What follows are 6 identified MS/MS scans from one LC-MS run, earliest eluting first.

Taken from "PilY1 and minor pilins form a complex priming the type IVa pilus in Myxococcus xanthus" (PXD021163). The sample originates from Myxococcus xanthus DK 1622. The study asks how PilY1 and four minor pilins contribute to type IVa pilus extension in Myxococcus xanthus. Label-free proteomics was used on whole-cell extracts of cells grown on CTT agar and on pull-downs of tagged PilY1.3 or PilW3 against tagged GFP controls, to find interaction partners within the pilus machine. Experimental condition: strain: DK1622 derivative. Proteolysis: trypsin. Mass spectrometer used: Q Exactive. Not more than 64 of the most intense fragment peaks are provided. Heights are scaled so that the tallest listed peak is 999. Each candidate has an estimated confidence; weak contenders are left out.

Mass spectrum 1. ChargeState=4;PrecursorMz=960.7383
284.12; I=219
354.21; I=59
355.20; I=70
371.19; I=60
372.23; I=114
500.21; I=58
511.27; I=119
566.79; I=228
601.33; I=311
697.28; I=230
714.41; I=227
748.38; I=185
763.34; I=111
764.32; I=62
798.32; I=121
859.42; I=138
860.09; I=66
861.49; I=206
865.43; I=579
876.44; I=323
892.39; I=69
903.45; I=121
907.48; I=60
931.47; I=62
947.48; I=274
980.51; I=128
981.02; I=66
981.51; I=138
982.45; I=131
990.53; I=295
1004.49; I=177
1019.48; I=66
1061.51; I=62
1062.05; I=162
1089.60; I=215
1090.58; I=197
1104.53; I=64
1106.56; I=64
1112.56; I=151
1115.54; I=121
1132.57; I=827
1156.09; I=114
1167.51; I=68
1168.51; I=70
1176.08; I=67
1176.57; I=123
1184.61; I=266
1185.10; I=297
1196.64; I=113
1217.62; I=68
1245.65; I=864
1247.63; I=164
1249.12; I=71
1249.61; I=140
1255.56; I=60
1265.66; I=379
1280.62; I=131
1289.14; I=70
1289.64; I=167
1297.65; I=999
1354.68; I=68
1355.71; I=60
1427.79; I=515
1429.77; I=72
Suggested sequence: IKEVYDGAAGQLPEGSTYEQM[+15.9949]KPQIVEFLTQQPK picked at isotope +1 [high, 99%]
Bond coverage: 17 of 33
Order taken from the database: I1-A8, G10-Q11, E19-K22, P23-I25, T30-Q31, Q32-K34
Fragment assignments:
284.12; I=219 (internal-PEG)
354.21; I=59 (y3-H2O)
355.20; I=70 (y3-NH3)
371.19; I=60 (?)
372.23; I=114 (y3)
500.21; I=58 (?)
511.27; I=119 (?)
566.79; I=228 (b11²⁺)
601.33; I=311 (y5)
697.28; I=230 (?)
714.41; I=227 (y6)
748.38; I=185 (?)
763.34; I=111 (?)
764.32; I=62 (?)
798.32; I=121 (?)
859.42; I=138 (b8-NH3)
860.09; I=66 (?)
861.49; I=206 (y7)
865.43; I=579 (y22³⁺)
876.44; I=323 (b8)
892.39; I=69 (?)
903.45; I=121 (?)
907.48; I=60 (y15-NH3²⁺)
931.47; I=62 (b18-H2O²⁺)
947.48; I=274 (b9)
980.51; I=128 (y16²⁺)
981.02; I=66 (?)
981.51; I=138 (?)
982.45; I=131 (?)
990.53; I=295 (y8)
1004.49; I=177 (?)
1019.48; I=66 (?)
1061.51; I=62 (?)
1062.05; I=162 (y17²⁺)
1089.60; I=215 (y9)
1090.58; I=197 (?)
1104.53; I=64 (?)
1106.56; I=64 (?)
1112.56; I=151 (y18²⁺)
1115.54; I=121 (b11-NH3)
1132.57; I=827 (b11)
1156.09; I=114 (y19²⁺)
1167.51; I=68 (?)
1168.51; I=70 (?)
1176.08; I=67 (y20-NH3²⁺)
1176.57; I=123 (?)
1184.61; I=266 (y20²⁺)
1185.10; I=297 (?)
1196.64; I=113 (?)
1217.62; I=68 (?)
1245.65; I=864 (b12)
1247.63; I=164 (?)
1249.12; I=71 (y21²⁺)
1249.61; I=140 (y21²⁺+i)
1255.56; I=60 (?)
1265.66; I=379 (?)
1280.62; I=131 (?)
1289.14; I=70 (y22-NH3²⁺)
1289.64; I=167 (y22-NH3²⁺+i)
1297.65; I=999 (y22²⁺)
1354.68; I=68 (?)
1355.71; I=60 (?)
1427.79; I=515 (y12)
1429.77; I=72 (?)

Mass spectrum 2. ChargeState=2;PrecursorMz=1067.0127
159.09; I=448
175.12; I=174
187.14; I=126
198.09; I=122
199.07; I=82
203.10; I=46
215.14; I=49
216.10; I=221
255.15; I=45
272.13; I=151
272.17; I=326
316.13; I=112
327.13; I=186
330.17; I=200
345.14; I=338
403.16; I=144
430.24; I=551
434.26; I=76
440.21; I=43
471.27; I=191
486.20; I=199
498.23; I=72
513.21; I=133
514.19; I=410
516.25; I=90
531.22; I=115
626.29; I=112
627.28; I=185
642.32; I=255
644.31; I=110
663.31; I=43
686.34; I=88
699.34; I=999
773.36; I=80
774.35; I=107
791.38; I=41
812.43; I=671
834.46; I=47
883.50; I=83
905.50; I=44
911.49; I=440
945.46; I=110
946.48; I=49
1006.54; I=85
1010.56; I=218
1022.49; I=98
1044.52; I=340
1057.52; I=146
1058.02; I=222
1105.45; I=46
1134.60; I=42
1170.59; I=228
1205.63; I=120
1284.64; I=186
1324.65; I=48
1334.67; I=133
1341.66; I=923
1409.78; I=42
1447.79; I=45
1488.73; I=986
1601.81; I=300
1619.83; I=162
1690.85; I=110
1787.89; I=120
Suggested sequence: QSEWLFGNC[+57.0215]VVLGPDGTPR picked at isotope +1 [high, 99%]
Bond coverage: 15 of 18
Order taken from the database: Q1-S2, P14-D15, G16-T17
Fragment assignments:
159.09; I=448 (immonium W)
175.12; I=174 (y1)
187.14; I=126 (?)
198.09; I=122 (b2-H2O)
199.07; I=82 (b2-NH3)
203.10; I=46 (?)
215.14; I=49 (?)
216.10; I=221 (b2)
255.15; I=45 (y2-NH3)
272.13; I=151 (?)
272.17; I=326 (y2)
316.13; I=112 (internal-EW)
327.13; I=186 (b3-H2O)
330.17; I=200 (?)
345.14; I=338 (b3)
403.16; I=144 (internal-SEW)
430.24; I=551 (y4)
434.26; I=76 (?)
440.21; I=43 (?)
471.27; I=191 (?)
486.20; I=199 (?)
498.23; I=72 (?)
513.21; I=133 (b4-H2O)
514.19; I=410 (b4-NH3)
516.25; I=90 (internal-SEWL)
531.22; I=115 (b4)
626.29; I=112 (b5-H2O)
627.28; I=185 (b5-NH3)
642.32; I=255 (y6)
644.31; I=110 (b5)
663.31; I=43 (?)
686.34; I=88 (?)
699.34; I=999 (y7)
773.36; I=80 (b6-H2O)
774.35; I=107 (b6-NH3)
791.38; I=41 (b6)
812.43; I=671 (y8)
834.46; I=47 (?)
883.50; I=83 (?)
905.50; I=44 (?)
911.49; I=440 (y9)
945.46; I=110 (?)
946.48; I=49 (?)
1006.54; I=85 (?)
1010.56; I=218 (y10)
1022.49; I=98 (?)
1044.52; I=340 (?)
1057.52; I=146 (precursor-H2O²⁺)
1058.02; I=222 (precursor-H2O²⁺+i)
1105.45; I=46 (b9-NH3)
1134.60; I=42 (?)
1170.59; I=228 (y11)
1205.63; I=120 (?)
1284.64; I=186 (y12)
1324.65; I=48 (?)
1334.67; I=133 (?)
1341.66; I=923 (y13)
1409.78; I=42 (?)
1447.79; I=45 (?)
1488.73; I=986 (y14)
1601.81; I=300 (y15)
1619.83; I=162 (?)
1690.85; I=110 (?)
1787.89; I=120 (y16)

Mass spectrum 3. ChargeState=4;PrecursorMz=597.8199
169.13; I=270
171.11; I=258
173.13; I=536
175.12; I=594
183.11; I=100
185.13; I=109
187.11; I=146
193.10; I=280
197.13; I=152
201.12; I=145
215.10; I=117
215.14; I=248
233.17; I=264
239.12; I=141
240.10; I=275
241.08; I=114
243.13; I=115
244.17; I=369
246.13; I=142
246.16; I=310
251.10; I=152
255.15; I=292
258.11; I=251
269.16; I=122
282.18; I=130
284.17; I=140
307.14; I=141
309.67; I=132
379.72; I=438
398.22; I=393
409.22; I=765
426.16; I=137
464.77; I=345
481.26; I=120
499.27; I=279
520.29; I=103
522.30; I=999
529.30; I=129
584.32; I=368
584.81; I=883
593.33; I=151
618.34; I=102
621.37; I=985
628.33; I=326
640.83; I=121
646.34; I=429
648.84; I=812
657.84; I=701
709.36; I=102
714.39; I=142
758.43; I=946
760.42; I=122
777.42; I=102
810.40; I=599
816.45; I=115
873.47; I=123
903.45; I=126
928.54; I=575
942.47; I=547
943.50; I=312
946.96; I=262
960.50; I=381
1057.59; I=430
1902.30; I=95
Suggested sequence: FLHTFLGGSLEQEGLHVLYAR picked at isotope +1 [high, 99%]
Bond coverage: 16 of 20
Order taken from the database: F1-H3, L6-G7, G14-L15
Fragment assignments:
169.13; I=270 (?)
171.11; I=258 (internal-LG)
173.13; I=536 (internal-SL-CO)
175.12; I=594 (y1)
183.11; I=100 (internal-SL-H2O)
185.13; I=109 (?)
187.11; I=146 (?)
193.10; I=280 (?)
197.13; I=152 (?)
201.12; I=145 (internal-SL)
215.10; I=117 (?)
215.14; I=248 (internal-LE-CO)
233.17; I=264 (a2)
239.12; I=141 (internal-HT)
240.10; I=275 (internal-EQ-H2O)
241.08; I=114 (?)
243.13; I=115 (internal-LE)
244.17; I=369 (?)
246.13; I=142 (?)
246.16; I=310 (y2)
251.10; I=152 (?)
255.15; I=292 (?)
258.11; I=251 (internal-EQ)
269.16; I=122 (?)
282.18; I=130 (?)
284.17; I=140 (?)
307.14; I=141 (?)
309.67; I=132 (?)
379.72; I=438 (y6²⁺)
398.22; I=393 (b3)
409.22; I=765 (y3)
426.16; I=137 (?)
464.77; I=345 (y8²⁺)
481.26; I=120 (b4-H2O)
499.27; I=279 (b4)
520.29; I=103 (y9-H2O²⁺)
522.30; I=999 (y4)
529.30; I=129 (y9²⁺)
584.32; I=368 (y10-H2O²⁺)
584.81; I=883 (y10-NH3²⁺)
593.33; I=151 (y10²⁺)
618.34; I=102 (a5)
621.37; I=985 (y5)
628.33; I=326 (b5-H2O)
640.83; I=121 (?)
646.34; I=429 (b5)
648.84; I=812 (y11-H2O²⁺)
657.84; I=701 (y11²⁺)
709.36; I=102 (?)
714.39; I=142 (y12²⁺)
758.43; I=946 (y6)
760.42; I=122 (?)
777.42; I=102 (y14-H2O²⁺)
810.40; I=599 (?)
816.45; I=115 (b7)
873.47; I=123 (b8)
903.45; I=126 (?)
928.54; I=575 (y8)
942.47; I=547 (b9-H2O)
943.50; I=312 (?)
946.96; I=262 (?)
960.50; I=381 (b9)
1057.59; I=430 (y9)
1902.30; I=95 (?)

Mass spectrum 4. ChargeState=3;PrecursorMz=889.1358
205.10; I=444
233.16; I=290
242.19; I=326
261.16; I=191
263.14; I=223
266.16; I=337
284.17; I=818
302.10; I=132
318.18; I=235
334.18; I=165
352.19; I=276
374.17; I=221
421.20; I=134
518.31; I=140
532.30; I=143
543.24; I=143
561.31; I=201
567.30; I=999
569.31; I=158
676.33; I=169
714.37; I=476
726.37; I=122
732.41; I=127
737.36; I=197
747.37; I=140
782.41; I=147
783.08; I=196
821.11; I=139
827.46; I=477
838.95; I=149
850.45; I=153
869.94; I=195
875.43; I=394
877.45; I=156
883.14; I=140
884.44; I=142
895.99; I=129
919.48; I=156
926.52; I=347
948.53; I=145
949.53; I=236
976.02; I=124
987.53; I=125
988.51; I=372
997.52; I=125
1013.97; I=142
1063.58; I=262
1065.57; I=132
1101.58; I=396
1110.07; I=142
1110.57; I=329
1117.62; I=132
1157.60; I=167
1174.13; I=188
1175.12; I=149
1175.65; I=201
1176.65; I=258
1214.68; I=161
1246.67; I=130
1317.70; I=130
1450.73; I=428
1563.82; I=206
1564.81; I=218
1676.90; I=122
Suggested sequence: GFLKDDAQLLISDNAHVIFPWHK picked at isotope +1 [high, 99%]
Bond coverage: 16 of 22
Order taken from the database: G1-F2, S12-A15, P20-W21, H22-K23
Fragment assignments:
205.10; I=444 (b2)
233.16; I=290 (internal-FL-CO)
242.19; I=326 (internal-LK)
261.16; I=191 (internal-FL)
263.14; I=223 (?)
266.16; I=337 (y2-H2O)
284.17; I=818 (y2)
302.10; I=132 (internal-DDA)
318.18; I=235 (b3)
334.18; I=165 (?)
352.19; I=276 (?)
374.17; I=221 (?)
421.20; I=134 (internal-PWH)
518.31; I=140 (?)
532.30; I=143 (y8²⁺)
543.24; I=143 (?)
561.31; I=201 (b5)
567.30; I=999 (y4)
569.31; I=158 (?)
676.33; I=169 (b6)
714.37; I=476 (y5)
726.37; I=122 (?)
732.41; I=127 (?)
737.36; I=197 (?)
747.37; I=140 (b7)
782.41; I=147 (y13²⁺)
783.08; I=196 (y20³⁺)
821.11; I=139 (?)
827.46; I=477 (y6)
838.95; I=149 (y14²⁺)
850.45; I=153 (?)
869.94; I=195 (b16²⁺)
875.43; I=394 (b8)
877.45; I=156 (?)
883.14; I=140 (precursor-NH3³⁺)
884.44; I=142 (?)
895.99; I=129 (?)
919.48; I=156 (b17²⁺)
926.52; I=347 (y7)
948.53; I=145 (?)
949.53; I=236 (?)
976.02; I=124 (b18²⁺)
987.53; I=125 (?)
988.51; I=372 (b9)
997.52; I=125 (?)
1013.97; I=142 (?)
1063.58; I=262 (y8)
1065.57; I=132 (?)
1101.58; I=396 (?)
1110.07; I=142 (y19²⁺)
1110.57; I=329 (y19²⁺+i)
1117.62; I=132 (?)
1157.60; I=167 (?)
1174.13; I=188 (?)
1175.12; I=149 (?)
1175.65; I=201 (?)
1176.65; I=258 (?)
1214.68; I=161 (b11)
1246.67; I=130 (?)
1317.70; I=130 (?)
1450.73; I=428 (y12)
1563.82; I=206 (y13)
1564.81; I=218 (y13+i)
1676.90; I=122 (y14)

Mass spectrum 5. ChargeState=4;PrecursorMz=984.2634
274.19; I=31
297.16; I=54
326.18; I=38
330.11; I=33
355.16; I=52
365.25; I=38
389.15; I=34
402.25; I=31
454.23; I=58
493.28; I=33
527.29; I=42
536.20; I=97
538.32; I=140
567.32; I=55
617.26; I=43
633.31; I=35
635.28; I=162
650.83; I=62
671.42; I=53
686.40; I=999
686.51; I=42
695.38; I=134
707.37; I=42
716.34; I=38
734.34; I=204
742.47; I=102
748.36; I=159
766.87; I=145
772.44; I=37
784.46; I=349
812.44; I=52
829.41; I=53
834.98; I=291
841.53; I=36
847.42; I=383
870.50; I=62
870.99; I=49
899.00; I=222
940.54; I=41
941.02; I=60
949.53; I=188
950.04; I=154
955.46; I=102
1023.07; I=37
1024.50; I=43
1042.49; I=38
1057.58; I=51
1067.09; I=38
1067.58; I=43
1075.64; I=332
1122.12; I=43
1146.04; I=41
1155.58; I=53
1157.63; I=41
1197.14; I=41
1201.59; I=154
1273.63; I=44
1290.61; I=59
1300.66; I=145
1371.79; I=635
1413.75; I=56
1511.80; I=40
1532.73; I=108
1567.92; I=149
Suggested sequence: VDGAEYVLPAADVLQMESFTGATPVPGAAPHVAGLVQVR picked at isotope +1 [high, 98%]
Bond coverage: 19 of 38
Order taken from the database: V1-Y6, P9-D12, Q15-S18, P24-V25, P26-A29, P30-H31, G34-V36, V38-R39
Fragment assignments:
274.19; I=31 (y2)
297.16; I=54 (internal-PGAA)
326.18; I=38 (?)
330.11; I=33 (?)
355.16; I=52 (internal-PAAD)
365.25; I=38 (?)
389.15; I=34 (internal-QME)
402.25; I=31 (y3)
454.23; I=58 (internal-PAADV)
493.28; I=33 (internal-PVPGAA)
527.29; I=42 (?)
536.20; I=97 (?)
538.32; I=140 (y10²⁺)
567.32; I=55 (internal-PAADVL)
617.26; I=43 (b6-H2O)
633.31; I=35 (?)
635.28; I=162 (b6)
650.83; I=62 (?)
671.42; I=53 (y6)
686.40; I=999 (y14²⁺)
686.51; I=42 (?)
695.38; I=134 (?)
707.37; I=42 (?)
716.34; I=38 (b7-H2O)
734.34; I=204 (b7)
742.47; I=102 (y7)
748.36; I=159 (?)
766.87; I=145 (?)
772.44; I=37 (?)
784.46; I=349 (y16²⁺)
812.44; I=52 (?)
829.41; I=53 (b8-H2O)
834.98; I=291 (y17²⁺)
841.53; I=36 (y8)
847.42; I=383 (b8)
870.50; I=62 (y18²⁺)
870.99; I=49 (?)
899.00; I=222 (y19²⁺)
940.54; I=41 (y20-H2O²⁺)
941.02; I=60 (y20-NH3²⁺)
949.53; I=188 (y20²⁺)
950.04; I=154 (?)
955.46; I=102 (?)
1023.07; I=37 (y21²⁺)
1024.50; I=43 (?)
1042.49; I=38 (?)
1057.58; I=51 (y22-H2O²⁺)
1067.09; I=38 (?)
1067.58; I=43 (?)
1075.64; I=332 (y10)
1122.12; I=43 (y23-H2O²⁺)
1146.04; I=41 (?)
1155.58; I=53 (?)
1157.63; I=41 (?)
1197.14; I=41 (?)
1201.59; I=154 (b12)
1273.63; I=44 (?)
1290.61; I=59 (?)
1300.66; I=145 (b13)
1371.79; I=635 (y14)
1413.75; I=56 (b14)
1511.80; I=40 (?)
1532.73; I=108 (?)
1567.92; I=149 (y16)

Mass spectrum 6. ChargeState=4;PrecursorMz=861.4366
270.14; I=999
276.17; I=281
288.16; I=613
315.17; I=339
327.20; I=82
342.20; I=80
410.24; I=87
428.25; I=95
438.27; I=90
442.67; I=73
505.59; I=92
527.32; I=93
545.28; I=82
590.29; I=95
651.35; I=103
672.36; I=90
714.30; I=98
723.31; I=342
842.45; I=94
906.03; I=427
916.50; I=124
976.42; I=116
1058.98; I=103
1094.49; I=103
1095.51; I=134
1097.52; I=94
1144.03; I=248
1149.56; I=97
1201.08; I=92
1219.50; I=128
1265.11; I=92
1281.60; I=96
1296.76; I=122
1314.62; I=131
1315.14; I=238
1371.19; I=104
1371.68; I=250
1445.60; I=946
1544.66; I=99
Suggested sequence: SSLVSQVLVELVAGHLGHAVPENEDEGEELER picked at isotope +1 [fairly high, 90%]
Bond coverage: 11 of 31
Order taken from the database: S1-L3, V4-V7, E10-L11, G14-A19, P21-E22, N23-E24, D25-R32
Fragment assignments:
270.14; I=999 (b3-H2O)
276.17; I=281 (?)
288.16; I=613 (b3)
315.17; I=339 (internal-VSQ)
327.20; I=82 (?)
342.20; I=80 (internal-LVE)
410.24; I=87 (?)
428.25; I=95 (internal-LVSQ)
438.27; I=90 (?)
442.67; I=73 (?)
505.59; I=92 (?)
527.32; I=93 (?)
545.28; I=82 (?)
590.29; I=95 (?)
651.35; I=103 (?)
672.36; I=90 (?)
714.30; I=98 (y12-H2O²⁺)
723.31; I=342 (y12²⁺)
842.45; I=94 (?)
906.03; I=427 (?)
916.50; I=124 (?)
976.42; I=116 (y8)
1058.98; I=103 (y19²⁺)
1094.49; I=103 (y20²⁺)
1095.51; I=134 (?)
1097.52; I=94 (?)
1144.03; I=248 (y21²⁺)
1149.56; I=97 (?)
1201.08; I=92 (?)
1219.50; I=128 (y10)
1265.11; I=92 (y23²⁺)
1281.60; I=96 (?)
1296.76; I=122 (?)
1314.62; I=131 (y24²⁺)
1315.14; I=238 (?)
1371.19; I=104 (y25²⁺)
1371.68; I=250 (?)
1445.60; I=946 (y12)
1544.66; I=99 (y13)